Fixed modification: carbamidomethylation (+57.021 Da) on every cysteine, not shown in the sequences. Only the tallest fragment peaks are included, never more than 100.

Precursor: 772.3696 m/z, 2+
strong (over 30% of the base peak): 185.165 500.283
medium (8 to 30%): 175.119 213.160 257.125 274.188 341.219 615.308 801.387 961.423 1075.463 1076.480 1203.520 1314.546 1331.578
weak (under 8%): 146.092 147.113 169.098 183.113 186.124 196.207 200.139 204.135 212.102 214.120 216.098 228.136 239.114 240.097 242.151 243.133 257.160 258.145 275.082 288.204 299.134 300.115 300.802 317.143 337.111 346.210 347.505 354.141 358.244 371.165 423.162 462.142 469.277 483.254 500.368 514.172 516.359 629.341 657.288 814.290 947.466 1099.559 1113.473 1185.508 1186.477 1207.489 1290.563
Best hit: VIQQNCWDPEVR [99%]
Formula: C66H102N20O21S; Calculated mass: 1542.7249 Da; Bonds covered: 9 of 11; Neutral mass: 1542.725 Da; Stretches of unproven order: V1-I2, P9-E10
What each peak is:
ion	m/z
y1	175.119
a2	185.165
b2	213.160
internal IQ	242.151
internal QQ	257.125
y2-NH3	257.160
y2	274.188
internal NC	275.082
b3	341.219
internal QQN	371.165
internal CWD	462.142
b4	469.277
y4-NH3	483.254
y4	500.283
y5	615.308
y10-H2O++	657.288
y6	801.387
y7	961.423
y8	1075.463
y9-H2O	1185.508
y9	1203.520
y10-NH3	1314.546
y10	1331.578

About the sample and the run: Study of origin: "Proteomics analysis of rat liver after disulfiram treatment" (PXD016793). Sample: Rattus norvegicus. The sample: strain: Sprague-Dawley; material: liver; treatment: none (standard diet alone); dose: 0 mg/kg body weight; medium: standard diet; time: 12 weeks. Cleavage enzyme: trypsin. Spectra from Q Exactive, fragmentation method HCD.